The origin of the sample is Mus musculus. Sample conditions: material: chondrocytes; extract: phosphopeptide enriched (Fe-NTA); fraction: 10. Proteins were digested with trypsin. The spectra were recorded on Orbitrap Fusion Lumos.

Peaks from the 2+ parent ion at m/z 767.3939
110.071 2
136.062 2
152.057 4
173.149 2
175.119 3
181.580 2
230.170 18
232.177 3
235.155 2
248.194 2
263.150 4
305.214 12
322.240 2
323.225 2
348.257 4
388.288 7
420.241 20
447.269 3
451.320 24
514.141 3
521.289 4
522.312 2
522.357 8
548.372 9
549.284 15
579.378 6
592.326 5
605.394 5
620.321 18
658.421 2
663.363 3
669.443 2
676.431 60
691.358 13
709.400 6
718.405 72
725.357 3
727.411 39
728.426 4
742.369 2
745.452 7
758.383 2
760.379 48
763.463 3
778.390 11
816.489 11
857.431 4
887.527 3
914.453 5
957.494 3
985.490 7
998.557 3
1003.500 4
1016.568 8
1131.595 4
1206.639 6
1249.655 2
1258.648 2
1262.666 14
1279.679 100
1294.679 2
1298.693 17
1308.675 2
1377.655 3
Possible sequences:
1. [+304.2071]-DEAAS[+79.9663]PGAK[+304.2071]: 99%
Modifications: a TMTpro tag on the N-terminus, phosphorylation on S5 and a TMTpro tag on K9
Mass error: -0.0 ppm
Matched intensity: 52%
Protein: Transcription factor 20 (Tcf20, Q9EPQ8)
Position in protein: 608-616
Organism: Mus musculus
Order not shown by the fragments: none
Assignments:
whole tag 305.21
b(1) 420.24
y(1) 451.32
a(2) 521.29
y(2) 522.36
b(2) 549.28
y(3) 579.38
a(3) 592.33
b(3) 620.32
y(4)-H2O 658.42
a(4) 663.36
y(4) 676.43
b(4) 691.36
precursor-H3PO4²⁺ 718.41
y(5)-H3PO4 745.45
precursor-H2O²⁺ 758.38
b(5)-H3PO4 760.38
y(6)-H3PO4 816.49
b(6)-H3PO4 857.43
y(7)-H3PO4 887.53
y(8)-H3PO4 1016.57